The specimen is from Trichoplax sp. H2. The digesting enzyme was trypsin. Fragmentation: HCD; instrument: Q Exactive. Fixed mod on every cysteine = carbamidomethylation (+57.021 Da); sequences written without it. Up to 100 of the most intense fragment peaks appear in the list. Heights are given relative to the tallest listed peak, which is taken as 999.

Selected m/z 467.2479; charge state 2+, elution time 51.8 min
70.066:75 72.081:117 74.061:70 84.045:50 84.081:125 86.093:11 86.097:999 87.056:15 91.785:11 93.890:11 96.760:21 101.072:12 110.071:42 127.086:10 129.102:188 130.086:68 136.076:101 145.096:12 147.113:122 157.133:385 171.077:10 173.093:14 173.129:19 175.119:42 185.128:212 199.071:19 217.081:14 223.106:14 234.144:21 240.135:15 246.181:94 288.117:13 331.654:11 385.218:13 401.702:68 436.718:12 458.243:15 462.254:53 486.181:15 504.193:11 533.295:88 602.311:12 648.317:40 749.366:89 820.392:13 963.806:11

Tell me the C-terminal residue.
K, lysine.

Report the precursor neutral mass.
That works out to 932.481 Da: (m/z − 1.00728) × 2.

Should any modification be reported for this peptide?
No, none to report.

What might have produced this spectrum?
LATDASEVK (99%)

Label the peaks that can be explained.
147.11: y1+; 246.18: y2+; 462.25: y4+; 533.30: y5+; 648.32: y6+; 749.37: y7+; 185.13: b2+; 129.10: y1-H2O+; 130.09: y1-NH3+; 401.70: y8-H2O++; 157.13: a2+; 458.24: precursor-H2O++; 145.10: internal AT-CO; 173.09: internal AT; 199.07: internal TD-H2O; 217.08: internal TD; 288.12: internal ATD; 72.08: immonium V; 74.06: immonium T; 84.05: immonium E-H2O; 84.08: immonium K-NH3; 86.10: immonium L/I